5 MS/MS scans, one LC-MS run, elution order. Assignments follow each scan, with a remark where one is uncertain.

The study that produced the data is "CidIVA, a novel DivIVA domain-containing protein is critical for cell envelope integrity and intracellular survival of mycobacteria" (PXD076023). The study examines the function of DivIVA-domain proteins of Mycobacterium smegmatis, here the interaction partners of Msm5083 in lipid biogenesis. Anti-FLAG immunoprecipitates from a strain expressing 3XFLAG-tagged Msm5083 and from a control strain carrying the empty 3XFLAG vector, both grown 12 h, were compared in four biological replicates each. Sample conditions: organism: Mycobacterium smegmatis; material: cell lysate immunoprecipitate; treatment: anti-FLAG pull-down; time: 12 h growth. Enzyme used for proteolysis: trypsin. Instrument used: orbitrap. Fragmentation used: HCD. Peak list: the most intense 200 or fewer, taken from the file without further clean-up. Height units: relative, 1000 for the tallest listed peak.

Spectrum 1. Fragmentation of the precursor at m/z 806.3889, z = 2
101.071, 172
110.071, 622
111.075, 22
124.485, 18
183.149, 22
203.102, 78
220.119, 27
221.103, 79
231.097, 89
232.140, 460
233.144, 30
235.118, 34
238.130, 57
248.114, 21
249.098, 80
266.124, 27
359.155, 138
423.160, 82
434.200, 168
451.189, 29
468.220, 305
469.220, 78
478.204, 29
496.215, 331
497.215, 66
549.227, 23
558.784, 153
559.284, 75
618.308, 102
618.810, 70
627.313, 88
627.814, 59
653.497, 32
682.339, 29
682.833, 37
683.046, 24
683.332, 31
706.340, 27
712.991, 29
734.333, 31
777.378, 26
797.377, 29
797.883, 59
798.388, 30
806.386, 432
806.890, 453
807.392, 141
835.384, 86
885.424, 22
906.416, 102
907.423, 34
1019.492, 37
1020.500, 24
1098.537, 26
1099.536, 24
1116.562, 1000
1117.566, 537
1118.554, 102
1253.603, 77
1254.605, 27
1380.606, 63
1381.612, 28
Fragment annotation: y2 232.140, y4 434.200, y5 549.227, y6 734.333, y7 835.384, y8 906.416, y9 1019.492, y10 1116.562, y10^2 558.784, y11 1253.603, y11^2 627.313, b2 231.097, b3 359.155, b4 496.215, b6 706.340, b7 777.378, y10-18 1098.537, y11-18^2 618.308, y12-18^2 682.339, y12-17^2 682.833, b4-18 478.204, a2 203.102, a4 468.220, precursor-18^2 797.377, precursor-17^2 797.883, precursor^2 806.386, internal-HP 235.118, internal-QH-28 238.130, internal-QH 266.124, imm(Q) 101.071, imm(H) 110.071, imm(H) M+1 111.075, y2 M+1 233.144, a4 M+1 469.220, b4 M+1 497.215, y10^2 M+1 559.284, y11-18^2 M+1 618.810, y11^2 M+1 627.814, y12-17^2 M+1 683.332, precursor-17^2 M+1 798.388, precursor^2 M+1 806.890, precursor^2 M+2 807.392, y8 M+1 907.423, y9 M+1 1020.500, y10-18 M+1 1099.536, y10 M+1 1117.566, y11 M+1 1254.605
Best candidate: TEQHPLATK(cam)DSDGR [75%]
Observed mass: 1610.763 Da

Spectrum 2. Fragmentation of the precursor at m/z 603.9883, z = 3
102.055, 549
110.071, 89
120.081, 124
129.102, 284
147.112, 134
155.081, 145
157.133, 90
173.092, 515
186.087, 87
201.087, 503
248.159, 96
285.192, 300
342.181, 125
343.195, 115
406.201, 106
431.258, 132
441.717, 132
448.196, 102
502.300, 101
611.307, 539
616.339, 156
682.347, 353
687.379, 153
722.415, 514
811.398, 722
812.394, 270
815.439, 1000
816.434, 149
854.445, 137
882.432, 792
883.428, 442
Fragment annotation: y1 147.112, y4 431.258, y5 502.300, y6 616.339, y7 687.379, y9 815.439, b3 285.192, b6 611.307, b7 682.347, b8 811.398, b8^2 406.201, b9 882.432, b9^2 441.717, y1-18 129.102, y3-17 343.195, internal-AE-28 173.092, internal-AN 186.087, internal-AE 201.087, imm(E) 102.055, b9 M+1 883.428
Best candidate: K(me)AAPNDAEAIGAANAANVK [65%]; KAAPND(me)AEAIGAANAANVK [10%]
Localization is not certain.
Observed mass: 1808.943 Da

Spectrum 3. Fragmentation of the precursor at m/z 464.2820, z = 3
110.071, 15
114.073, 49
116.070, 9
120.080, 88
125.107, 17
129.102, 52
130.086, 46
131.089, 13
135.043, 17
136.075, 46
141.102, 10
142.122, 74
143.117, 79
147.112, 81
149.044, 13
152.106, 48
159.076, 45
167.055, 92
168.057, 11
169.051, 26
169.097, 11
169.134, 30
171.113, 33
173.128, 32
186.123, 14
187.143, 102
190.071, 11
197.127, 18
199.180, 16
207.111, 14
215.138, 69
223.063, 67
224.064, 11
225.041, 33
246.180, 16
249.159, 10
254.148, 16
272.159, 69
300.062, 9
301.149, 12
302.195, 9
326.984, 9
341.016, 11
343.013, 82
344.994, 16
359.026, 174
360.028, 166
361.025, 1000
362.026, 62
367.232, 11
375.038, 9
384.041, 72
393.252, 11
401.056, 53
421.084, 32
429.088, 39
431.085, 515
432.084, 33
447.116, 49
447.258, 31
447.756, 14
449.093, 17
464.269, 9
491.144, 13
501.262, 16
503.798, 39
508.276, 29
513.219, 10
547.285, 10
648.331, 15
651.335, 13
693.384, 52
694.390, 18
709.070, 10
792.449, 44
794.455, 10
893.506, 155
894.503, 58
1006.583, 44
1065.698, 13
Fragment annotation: y1 147.112, y2 246.180, y3 393.252, y3^2 197.127, y4 508.276, y5 693.384, y6 792.449, y7 893.506, y7^2 447.258, y8 1006.583, y8^2 503.798, b2 215.138, b3 272.159, y1-18 129.102, y1-17 130.086, b3-18 254.148, b4-18 367.232, a2 187.143, internal-TVK(cam)D 501.262, internal-VK(cam)DF 547.285, imm(F) 120.080, y1-17 M+1 131.089, y7^2 M+1 447.756, y5 M+1 694.390, y7 M+1 894.503
Best candidate: LTGLITVK(cam)DFVK [75%]
Observed mass: 1389.824 Da

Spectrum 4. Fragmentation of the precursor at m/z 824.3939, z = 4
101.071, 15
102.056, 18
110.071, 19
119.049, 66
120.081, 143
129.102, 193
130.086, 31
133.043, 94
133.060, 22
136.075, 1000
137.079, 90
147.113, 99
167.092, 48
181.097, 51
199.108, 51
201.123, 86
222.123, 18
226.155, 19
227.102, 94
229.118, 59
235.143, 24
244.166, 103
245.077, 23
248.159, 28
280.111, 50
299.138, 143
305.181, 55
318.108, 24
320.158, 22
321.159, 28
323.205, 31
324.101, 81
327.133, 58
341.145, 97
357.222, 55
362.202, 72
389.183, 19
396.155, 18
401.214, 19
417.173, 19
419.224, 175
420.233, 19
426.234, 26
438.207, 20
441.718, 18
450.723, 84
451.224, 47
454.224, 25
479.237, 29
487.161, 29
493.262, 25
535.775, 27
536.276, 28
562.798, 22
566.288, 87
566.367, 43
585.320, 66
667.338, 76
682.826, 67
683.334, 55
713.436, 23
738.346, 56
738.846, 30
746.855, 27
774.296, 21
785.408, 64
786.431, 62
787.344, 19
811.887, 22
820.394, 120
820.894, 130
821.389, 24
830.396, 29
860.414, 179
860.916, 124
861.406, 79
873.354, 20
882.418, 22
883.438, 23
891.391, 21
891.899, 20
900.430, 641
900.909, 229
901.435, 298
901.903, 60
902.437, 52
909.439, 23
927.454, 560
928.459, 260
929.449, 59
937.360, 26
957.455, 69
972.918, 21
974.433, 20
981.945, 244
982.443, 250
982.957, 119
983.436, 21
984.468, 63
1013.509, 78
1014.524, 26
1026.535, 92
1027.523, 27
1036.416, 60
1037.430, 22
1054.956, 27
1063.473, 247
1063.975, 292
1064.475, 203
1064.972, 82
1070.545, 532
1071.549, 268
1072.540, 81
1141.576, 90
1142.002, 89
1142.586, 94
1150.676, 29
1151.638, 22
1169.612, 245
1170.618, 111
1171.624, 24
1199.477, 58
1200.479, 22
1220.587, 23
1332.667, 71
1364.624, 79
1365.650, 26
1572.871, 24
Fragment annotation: y1 147.113, y2 248.159, y3 305.181, y4 362.202, y5 419.224, y6 566.288, y7 667.338, y8 830.396, y9 927.454, y10 1026.535, y11 1220.587, y13^2 682.826, y14^2 746.855, y15^2 820.394, y17^2 981.945, y18^2 1063.473, b2 201.123, b3 357.222, b7 785.408, b8 900.430, b8^2 450.723, b9 1013.509, b10 1070.545, b10^2 535.775, b11 1169.612, b12 1332.667, y1-18 129.102, y1-17 130.086, y5-18 401.214, y9-18 909.439, y14-17^2 738.346, y15-17^2 811.887, y16-18^2 891.391, y18-17^2 1054.956, b8-18 882.418, b8-18^2 441.718, internal-VE 229.118, internal-ED 245.077, internal-YY-28 299.138, internal-GVY 320.158, internal-YC(cam) 324.101, internal-YY 327.133, internal-GSH(cam)V 438.207, internal-YYC(cam) 487.161, imm(Q) 101.071, imm(E) 102.056, imm(H) 110.071, imm(F) 120.081, imm(C(cam)) 133.043, imm(Y) 136.075, imm(Y) M+1 137.079, b8^2 M+1 451.224, b10^2 M+1 536.276, y14-17^2 M+1 738.846, y15^2 M+1 820.894, y15^2 M+2 821.389, y16-18^2 M+1 891.899, b8 M+1 901.435, b8 M+2 902.437, y9 M+1 928.459, y17^2 M+1 982.443, y18^2 M+1 1063.975, y18^2 M+2 1064.475, y18^2 M+3 1064.972, b10 M+1 1071.549, b11 M+1 1170.618, b11 M+2 1171.624
Best candidate: ISRVEAEDLGVYYC(cam)FQGSH(cam)VPYTFGGGTK [85%]
Observed mass: 3293.546 Da

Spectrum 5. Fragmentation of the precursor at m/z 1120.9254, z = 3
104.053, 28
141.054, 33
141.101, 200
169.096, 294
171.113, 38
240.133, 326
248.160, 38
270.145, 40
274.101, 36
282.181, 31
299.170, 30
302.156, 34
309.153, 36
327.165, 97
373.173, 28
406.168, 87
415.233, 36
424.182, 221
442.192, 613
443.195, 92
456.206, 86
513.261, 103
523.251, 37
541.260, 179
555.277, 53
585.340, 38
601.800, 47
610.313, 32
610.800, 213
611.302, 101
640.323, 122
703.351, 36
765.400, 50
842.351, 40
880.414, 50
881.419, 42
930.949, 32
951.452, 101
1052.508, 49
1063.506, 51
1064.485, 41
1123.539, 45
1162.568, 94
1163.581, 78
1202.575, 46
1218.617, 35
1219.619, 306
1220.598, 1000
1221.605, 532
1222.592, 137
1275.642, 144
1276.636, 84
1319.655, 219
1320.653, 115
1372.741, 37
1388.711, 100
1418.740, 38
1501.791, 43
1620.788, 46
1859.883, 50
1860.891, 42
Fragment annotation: y2 248.160, y7 765.400, y8 880.414, y9 951.452, y10 1052.508, y11 1123.539, y12 1220.598, y12^2 610.800, y13 1319.655, y14 1418.740, y16 1620.788, y19 1859.883, y27^2 1388.711, b2 171.113, b3 302.156, b4 415.233, b6 585.340, b10 1063.506, b11 1162.568, b12 1275.642, y12-18 1202.575, y12-18^2 601.800, internal-PA-28 141.101, internal-PA 169.096, internal-PAA 240.133, internal-PAT 270.145, internal-ASD 274.101, internal-LPA 282.181, internal-PAAS 327.165, internal-ASDV 373.173, internal-PAASD 442.192, internal-PATAD 456.206, internal-PAASDV 541.260, imm(M) 104.053, internal-PAASD M+1 443.195, y12^2 M+1 611.302, y8 M+1 881.419, b11 M+1 1163.581, y12 M+1 1221.605, b12 M+1 1276.636, y13 M+1 1320.653, y19 M+1 1860.891
Best candidate: VAMLGLTFDDVLLLPAASDVVPATADTSSQ(deam)LTK [90%]
Observed mass: 3359.754 Da